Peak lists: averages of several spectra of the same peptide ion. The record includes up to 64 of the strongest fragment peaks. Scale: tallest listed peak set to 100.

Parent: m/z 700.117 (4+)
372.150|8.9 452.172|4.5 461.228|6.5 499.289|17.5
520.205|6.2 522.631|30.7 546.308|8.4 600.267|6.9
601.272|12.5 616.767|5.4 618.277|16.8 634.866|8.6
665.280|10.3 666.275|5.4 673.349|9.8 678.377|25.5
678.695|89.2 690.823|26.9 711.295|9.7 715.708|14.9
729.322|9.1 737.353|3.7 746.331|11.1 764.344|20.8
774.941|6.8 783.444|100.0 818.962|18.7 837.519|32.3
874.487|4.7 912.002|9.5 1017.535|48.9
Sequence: VSNSTFQPN(+0.98)GQAPISSTDKPLKPQVR
Certainty: likely, 75%
Not ruled out: VSNSTFQPNGQ(+0.98)APISSTDKPLKPQVR - long shot, 10%
The peaks do not settle the modification site.
Peak labels for the first candidate: 783.444 (y14^2); 678.695 (y19^3); 1017.535 (y19^2); 837.519 (y7); 522.631 (y14^3); 678.377 (y12^2); 764.344 (b7); 818.962 (y15^2); 499.289 (y4); 618.277 (b6-H2O); 601.272 (int PISSTD); 746.331 (b7-H2O); 372.150 (int N(+0.98)GQA); 634.866 (y11^2); 546.308 (y15^3)

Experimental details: The sample was sourced from Zea mays. Fragmentation was carried out by CID.